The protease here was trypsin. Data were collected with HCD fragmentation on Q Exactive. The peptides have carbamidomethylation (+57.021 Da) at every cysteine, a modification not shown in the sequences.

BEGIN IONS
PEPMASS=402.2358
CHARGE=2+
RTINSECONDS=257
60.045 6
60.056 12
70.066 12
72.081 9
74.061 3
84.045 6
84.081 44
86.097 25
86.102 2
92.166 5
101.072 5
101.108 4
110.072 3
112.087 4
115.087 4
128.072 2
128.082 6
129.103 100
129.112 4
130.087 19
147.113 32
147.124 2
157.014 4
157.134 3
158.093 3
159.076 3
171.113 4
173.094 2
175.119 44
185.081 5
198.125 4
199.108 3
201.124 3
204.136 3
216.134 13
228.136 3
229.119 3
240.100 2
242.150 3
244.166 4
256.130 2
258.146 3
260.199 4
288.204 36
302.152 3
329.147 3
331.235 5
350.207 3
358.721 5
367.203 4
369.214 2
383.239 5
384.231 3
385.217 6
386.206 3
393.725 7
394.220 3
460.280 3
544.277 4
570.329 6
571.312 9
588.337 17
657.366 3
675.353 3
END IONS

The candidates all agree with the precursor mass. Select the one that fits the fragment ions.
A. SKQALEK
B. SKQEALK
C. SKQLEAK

Chosen: B (SKQEALK). Totals of matched b and y ions: 6 for A, 9 for B and 6 for C.

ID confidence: high, 99%
Fragment assignments: 147.113 -> y1, 260.199 -> y2, 331.235 -> y3, 460.280 -> y4, 588.337 -> y5, 358.721 -> y6++, 216.134 -> b2, 544.277 -> b5, 657.366 -> b6, 129.103 -> y1-H2O, 130.087 -> y1-NH3, 570.329 -> y5-H2O, 571.312 -> y5-NH3, 350.207 -> y6-NH3++, 198.125 -> b2-H2O, 199.108 -> b2-NH3, 60.045 -> a1, 393.725 -> precursor-NH3++, 329.147 -> internal QEA, 386.206 -> internal KQE, 84.045 -> immonium E-H2O, 84.081 -> immonium K-NH3, 86.097 -> immonium L/I, 101.072 -> immonium Q, 101.108 -> immonium K